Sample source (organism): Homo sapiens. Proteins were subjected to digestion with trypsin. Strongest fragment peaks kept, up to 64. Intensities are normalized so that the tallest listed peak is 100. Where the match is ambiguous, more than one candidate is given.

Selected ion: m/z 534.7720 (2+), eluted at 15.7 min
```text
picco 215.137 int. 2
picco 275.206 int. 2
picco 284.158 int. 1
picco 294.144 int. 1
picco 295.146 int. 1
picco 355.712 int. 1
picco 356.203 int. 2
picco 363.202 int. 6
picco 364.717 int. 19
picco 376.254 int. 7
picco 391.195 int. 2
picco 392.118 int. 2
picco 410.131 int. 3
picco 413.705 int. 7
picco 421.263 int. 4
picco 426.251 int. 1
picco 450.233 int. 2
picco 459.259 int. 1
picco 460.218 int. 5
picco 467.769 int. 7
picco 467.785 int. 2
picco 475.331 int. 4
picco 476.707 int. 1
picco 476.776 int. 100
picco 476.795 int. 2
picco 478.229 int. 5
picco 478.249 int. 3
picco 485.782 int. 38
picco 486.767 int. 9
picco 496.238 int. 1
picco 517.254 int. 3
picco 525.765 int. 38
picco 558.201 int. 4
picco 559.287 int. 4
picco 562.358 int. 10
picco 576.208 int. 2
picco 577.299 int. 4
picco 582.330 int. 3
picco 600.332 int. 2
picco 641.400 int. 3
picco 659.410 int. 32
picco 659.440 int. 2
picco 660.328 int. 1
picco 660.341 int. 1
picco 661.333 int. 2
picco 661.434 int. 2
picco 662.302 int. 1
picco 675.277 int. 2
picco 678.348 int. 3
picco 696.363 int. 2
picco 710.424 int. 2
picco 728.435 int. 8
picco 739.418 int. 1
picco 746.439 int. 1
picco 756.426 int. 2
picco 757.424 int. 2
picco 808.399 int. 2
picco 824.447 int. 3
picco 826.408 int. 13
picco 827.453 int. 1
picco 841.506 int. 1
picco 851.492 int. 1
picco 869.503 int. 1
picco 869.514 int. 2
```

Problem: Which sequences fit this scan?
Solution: EIS(ph)PSVTKK
Confidence: 0.99
Other contenders: -

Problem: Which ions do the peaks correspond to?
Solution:
* 525.765 = parent-18^2
* 485.782 = parent-98^2
* 659.410 = y6
* 364.717 = y7-98^2
* 826.408 = y7
* 562.358 = y5
* 728.435 = y7-98
* 376.254 = y3
* 413.705 = y7^2
* 421.263 = y8-98^2
* 475.331 = y4
* 824.447 = b8-98
* 410.131 = b3
* 641.400 = y6-18
* 275.206 = y2
* 392.118 = b3-18
* 808.399 = y7-18
* 215.137 = a2
* 696.363 = b7-98
* 576.208 = b5-18
* 675.277 = b6-18
* 841.506 = y8-98
* 496.238 = b5-98
* 284.158 = internal PSV

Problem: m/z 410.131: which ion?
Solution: The m/z 410.131 peak is b3, meaning the first 3 residues (EIS), charge 1+.

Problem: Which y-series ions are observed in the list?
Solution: y2, y3, y4, y5, y6 and y7.

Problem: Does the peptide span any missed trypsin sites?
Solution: Number missed: 1, directly after K8.

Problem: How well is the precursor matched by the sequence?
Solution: The calculated m/z equals 534.7705; accordingly, the error equals +2.9 ppm.